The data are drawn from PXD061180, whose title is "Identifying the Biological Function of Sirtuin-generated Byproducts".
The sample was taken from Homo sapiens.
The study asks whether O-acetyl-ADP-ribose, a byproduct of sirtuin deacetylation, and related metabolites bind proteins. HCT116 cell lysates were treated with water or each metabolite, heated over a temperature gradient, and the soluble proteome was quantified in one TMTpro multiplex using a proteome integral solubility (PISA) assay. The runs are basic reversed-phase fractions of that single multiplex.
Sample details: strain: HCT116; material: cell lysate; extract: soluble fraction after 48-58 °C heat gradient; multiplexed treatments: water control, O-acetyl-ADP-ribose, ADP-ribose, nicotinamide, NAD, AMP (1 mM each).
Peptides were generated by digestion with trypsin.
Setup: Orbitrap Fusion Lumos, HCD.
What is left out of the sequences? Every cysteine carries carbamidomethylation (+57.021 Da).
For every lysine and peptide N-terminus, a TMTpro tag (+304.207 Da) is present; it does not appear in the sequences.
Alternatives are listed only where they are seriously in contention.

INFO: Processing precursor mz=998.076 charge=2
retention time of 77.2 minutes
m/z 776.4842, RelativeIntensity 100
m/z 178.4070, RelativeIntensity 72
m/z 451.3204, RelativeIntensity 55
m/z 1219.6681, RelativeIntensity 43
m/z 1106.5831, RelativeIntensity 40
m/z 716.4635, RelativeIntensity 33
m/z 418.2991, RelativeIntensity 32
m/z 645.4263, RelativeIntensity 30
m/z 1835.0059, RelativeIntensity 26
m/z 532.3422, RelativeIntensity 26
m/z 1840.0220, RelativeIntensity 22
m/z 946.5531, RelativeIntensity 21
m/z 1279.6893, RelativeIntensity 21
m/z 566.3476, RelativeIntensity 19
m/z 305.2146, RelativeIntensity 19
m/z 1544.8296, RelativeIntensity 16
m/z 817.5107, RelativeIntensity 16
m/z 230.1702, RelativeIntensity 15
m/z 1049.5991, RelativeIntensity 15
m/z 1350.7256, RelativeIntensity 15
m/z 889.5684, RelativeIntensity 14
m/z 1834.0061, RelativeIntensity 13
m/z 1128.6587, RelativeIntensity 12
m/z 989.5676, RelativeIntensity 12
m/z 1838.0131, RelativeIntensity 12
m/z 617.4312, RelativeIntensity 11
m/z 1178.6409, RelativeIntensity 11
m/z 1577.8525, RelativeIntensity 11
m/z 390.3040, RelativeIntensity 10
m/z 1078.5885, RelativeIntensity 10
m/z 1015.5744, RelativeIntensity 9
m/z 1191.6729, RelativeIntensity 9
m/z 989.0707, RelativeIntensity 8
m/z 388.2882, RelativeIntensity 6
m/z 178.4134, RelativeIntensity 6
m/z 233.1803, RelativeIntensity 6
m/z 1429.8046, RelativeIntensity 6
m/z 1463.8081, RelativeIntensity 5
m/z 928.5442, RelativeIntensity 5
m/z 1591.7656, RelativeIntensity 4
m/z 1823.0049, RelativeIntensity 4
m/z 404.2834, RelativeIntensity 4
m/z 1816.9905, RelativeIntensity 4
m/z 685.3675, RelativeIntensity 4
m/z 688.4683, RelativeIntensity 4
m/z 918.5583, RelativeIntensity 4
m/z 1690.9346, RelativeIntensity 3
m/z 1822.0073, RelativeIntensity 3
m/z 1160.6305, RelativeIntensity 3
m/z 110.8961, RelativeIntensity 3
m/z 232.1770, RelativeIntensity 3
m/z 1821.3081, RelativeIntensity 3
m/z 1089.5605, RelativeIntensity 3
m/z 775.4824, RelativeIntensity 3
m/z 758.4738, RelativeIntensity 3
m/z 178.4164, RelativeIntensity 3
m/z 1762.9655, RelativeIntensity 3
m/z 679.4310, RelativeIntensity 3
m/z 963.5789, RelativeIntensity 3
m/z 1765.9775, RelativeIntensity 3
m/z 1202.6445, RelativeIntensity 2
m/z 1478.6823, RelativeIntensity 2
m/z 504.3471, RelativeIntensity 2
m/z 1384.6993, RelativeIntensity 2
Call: LNLATECLPLDK
How sure: 0.99
PTMs: only the fixed ones
Elemental formula: C76[13C]14H153N17[15N]4O26S
Calculated mass: 1994.1367 Da
Explained intensity: 72%
From protein: tRNA methyltransferase 10 homolog C (TRMT10C, Q7L0Y3)
Location: 329-340
Organism: Homo sapiens
Measured neutral mass: 1994.137 Da
Order not fixed by the main ion series: none
Fragment annotation:
m/z 776.4842, RelativeIntensity 100, label y4
m/z 178.4070, RelativeIntensity 72, label ?
m/z 451.3204, RelativeIntensity 55, label y1
m/z 1219.6681, RelativeIntensity 43, label b8
m/z 1106.5831, RelativeIntensity 40, label b7
m/z 716.4635, RelativeIntensity 33, label b4
m/z 418.2991, RelativeIntensity 32, label b1
m/z 645.4263, RelativeIntensity 30, label b3
m/z 1835.0059, RelativeIntensity 26, label ?
m/z 532.3422, RelativeIntensity 26, label b2
m/z 1840.0220, RelativeIntensity 22, label ?
m/z 946.5531, RelativeIntensity 21, label b6
m/z 1279.6893, RelativeIntensity 21, label y8
m/z 566.3476, RelativeIntensity 19, label y2
m/z 305.2146, RelativeIntensity 19, label whole tag
m/z 1544.8296, RelativeIntensity 16, label b11
m/z 817.5107, RelativeIntensity 16, label b5
m/z 230.1702, RelativeIntensity 15, label ?
m/z 1049.5991, RelativeIntensity 15, label y6
m/z 1350.7256, RelativeIntensity 15, label y9
m/z 889.5684, RelativeIntensity 14, label y5
m/z 1834.0061, RelativeIntensity 13, label ?
m/z 1128.6587, RelativeIntensity 12, label ?
m/z 989.5676, RelativeIntensity 12, label precursor-17^2
m/z 1838.0131, RelativeIntensity 12, label ?
m/z 617.4312, RelativeIntensity 11, label a3
m/z 1178.6409, RelativeIntensity 11, label y7
m/z 1577.8525, RelativeIntensity 11, label y11
m/z 390.3040, RelativeIntensity 10, label a1
m/z 1078.5885, RelativeIntensity 10, label a7
m/z 1015.5744, RelativeIntensity 9, label ?
m/z 1191.6729, RelativeIntensity 9, label a8
m/z 989.0707, RelativeIntensity 8, label precursor-18^2
m/z 388.2882, RelativeIntensity 6, label ?
m/z 178.4134, RelativeIntensity 6, label ?
m/z 233.1803, RelativeIntensity 6, label ?
m/z 1429.8046, RelativeIntensity 6, label b10
m/z 1463.8081, RelativeIntensity 5, label y10
m/z 928.5442, RelativeIntensity 5, label b6-18
m/z 1591.7656, RelativeIntensity 4, label ?
m/z 1823.0049, RelativeIntensity 4, label ?
m/z 404.2834, RelativeIntensity 4, label ?
m/z 1816.9905, RelativeIntensity 4, label ?
m/z 685.3675, RelativeIntensity 4, label ?
m/z 688.4683, RelativeIntensity 4, label a4
m/z 918.5583, RelativeIntensity 4, label a6
m/z 1690.9346, RelativeIntensity 3, label ?
m/z 1822.0073, RelativeIntensity 3, label ?
m/z 1160.6305, RelativeIntensity 3, label y7-18
m/z 110.8961, RelativeIntensity 3, label ?
m/z 232.1770, RelativeIntensity 3, label ?
m/z 1821.3081, RelativeIntensity 3, label ?
m/z 1089.5605, RelativeIntensity 3, label b7-17
m/z 775.4824, RelativeIntensity 3, label ?
m/z 758.4738, RelativeIntensity 3, label y4-18
m/z 178.4164, RelativeIntensity 3, label ?
m/z 1762.9655, RelativeIntensity 3, label ?
m/z 679.4310, RelativeIntensity 3, label y3
m/z 963.5789, RelativeIntensity 3, label ?
m/z 1765.9775, RelativeIntensity 3, label ?
m/z 1202.6445, RelativeIntensity 2, label b8-17
m/z 1478.6823, RelativeIntensity 2, label ?
m/z 504.3471, RelativeIntensity 2, label a2
m/z 1384.6993, RelativeIntensity 2, label ?